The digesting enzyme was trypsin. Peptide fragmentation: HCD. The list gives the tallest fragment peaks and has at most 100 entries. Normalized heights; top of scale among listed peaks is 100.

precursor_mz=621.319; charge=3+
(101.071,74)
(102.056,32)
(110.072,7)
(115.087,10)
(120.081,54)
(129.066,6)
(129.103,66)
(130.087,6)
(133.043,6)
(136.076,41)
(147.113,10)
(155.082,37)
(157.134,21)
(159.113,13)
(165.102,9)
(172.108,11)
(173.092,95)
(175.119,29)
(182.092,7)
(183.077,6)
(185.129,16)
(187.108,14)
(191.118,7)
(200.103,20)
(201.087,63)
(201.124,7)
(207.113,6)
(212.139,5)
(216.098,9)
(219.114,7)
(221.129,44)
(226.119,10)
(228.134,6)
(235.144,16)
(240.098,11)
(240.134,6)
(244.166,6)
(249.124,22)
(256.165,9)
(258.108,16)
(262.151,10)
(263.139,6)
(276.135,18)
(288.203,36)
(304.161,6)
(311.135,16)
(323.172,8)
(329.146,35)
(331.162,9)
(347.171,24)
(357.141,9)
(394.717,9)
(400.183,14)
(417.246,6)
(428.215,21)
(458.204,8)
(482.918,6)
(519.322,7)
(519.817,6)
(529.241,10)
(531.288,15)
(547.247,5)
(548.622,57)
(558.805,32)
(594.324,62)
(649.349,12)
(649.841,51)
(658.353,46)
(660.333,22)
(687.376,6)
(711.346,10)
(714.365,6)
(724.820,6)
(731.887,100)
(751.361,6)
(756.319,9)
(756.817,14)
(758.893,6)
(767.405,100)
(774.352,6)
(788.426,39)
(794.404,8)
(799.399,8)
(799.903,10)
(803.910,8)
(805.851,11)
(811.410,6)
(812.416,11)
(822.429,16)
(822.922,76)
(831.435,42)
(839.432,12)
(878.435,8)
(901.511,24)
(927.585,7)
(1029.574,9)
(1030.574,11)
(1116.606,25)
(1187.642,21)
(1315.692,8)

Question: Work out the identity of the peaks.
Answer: 175.119 y1 +R, 288.203 y2 +L, 417.246 y3 +E, 531.288 y4 +N, 660.333 y5 +E, 788.426 y6 +K, 394.717 y6^2, 901.511 y7 +I, 1029.574 y8 +Q, 1116.606 y9 +S, 558.805 y9^2, 1187.642 y10 +A, 594.324 y10^2, 1315.692 y11 +Q, 658.353 y11^2, 731.887 y12^2 +F, 767.405 y13^2 +A, 831.435 y14^2 +Q, 201.087 b2 +AE, 329.146 b3 +Q, 400.183 b4 +A, 547.247 b5 +F, 649.349 y11-18^2, 649.841 y11-17^2, 758.893 y13-17^2, 822.429 y14-18^2, 822.922 y14-17^2, 183.077 b2-18, 311.135 b3-18, 529.241 b5-18, 173.092 a2, 172.108 QA-28 internal, 191.118 AF-28 internal, 200.103 QA internal, 216.098 SQ internal, 219.114 AF internal, 240.098 EQ-18 internal, 258.108 EQ internal, 276.135 FQ internal, 347.171 QAF internal, 101.071 immonium Q, 102.056 immonium E, 120.081 immonium F, 1030.574 y8 iso1

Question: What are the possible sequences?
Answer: AEQAFQASQIKENELR (confidence 0.99)

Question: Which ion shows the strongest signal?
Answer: m/z 767.405 is y13^2: the last 13 residues (AFQASQIKENELR), charge 2+.

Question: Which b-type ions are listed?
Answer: b2, b3, b4 and b5.